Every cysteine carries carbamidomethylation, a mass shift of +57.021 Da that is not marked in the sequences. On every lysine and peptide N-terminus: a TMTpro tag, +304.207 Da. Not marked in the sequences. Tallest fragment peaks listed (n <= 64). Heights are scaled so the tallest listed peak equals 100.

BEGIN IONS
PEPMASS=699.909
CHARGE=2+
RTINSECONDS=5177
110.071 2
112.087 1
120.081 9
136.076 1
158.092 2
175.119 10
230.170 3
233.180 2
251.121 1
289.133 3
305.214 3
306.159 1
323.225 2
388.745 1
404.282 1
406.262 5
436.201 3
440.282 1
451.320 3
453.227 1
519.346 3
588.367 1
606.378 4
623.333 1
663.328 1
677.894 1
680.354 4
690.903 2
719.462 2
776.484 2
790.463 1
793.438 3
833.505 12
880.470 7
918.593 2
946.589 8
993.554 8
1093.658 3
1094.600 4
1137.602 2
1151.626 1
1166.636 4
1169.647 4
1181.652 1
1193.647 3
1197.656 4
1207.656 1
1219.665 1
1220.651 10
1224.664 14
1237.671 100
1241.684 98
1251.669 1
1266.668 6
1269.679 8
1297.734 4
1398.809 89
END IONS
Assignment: TISIGGLFMR [secure, 99%]
Modifications: only the fixed ones
Intensity explained: 40%
Protein match: Glutamate receptor 3 (Gria3, P19492)
Organism: Rattus norvegicus
Observed mass: 1397.803 Da
Termini: one end was not made by the enzyme
Order taken from the database: none
What each peak is: 1398.81 is parent | 833.51 is b6 | 175.12 is y1 | 120.08 is immonium F | 946.59 is b7 | 993.55 is y9 | 880.47 is y8 | 406.26 is b1 | 606.38 is b3 | 680.35 is y6 | 1093.66 is b8 | 436.20 is y3-NH3 | 305.21 is cleaved tag | 289.13 is y2-NH3 | 519.35 is b2 | 793.44 is y7 | 719.46 is b4 | 158.09 is y1-NH3 | 776.48 is b5 | 918.59 is a7 | 690.90 is parent-H2O 2+ | 623.33 is y5 | 588.37 is b3-H2O | 663.33 is y6-NH3 | 112.09 is immonium R-NH3 | 453.23 is y3 | 306.16 is y2

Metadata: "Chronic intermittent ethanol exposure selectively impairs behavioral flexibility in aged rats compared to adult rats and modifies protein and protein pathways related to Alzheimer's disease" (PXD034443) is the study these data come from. The sample originates from Rattus norvegicus. Experimental condition: material: hippocampus; time: aged (70 weeks old at start); tmt mix: ethanol gavage and water gavage rats; fraction: 23. The protein sample was treated with trypsin for digestion. Run on Q Exactive HF.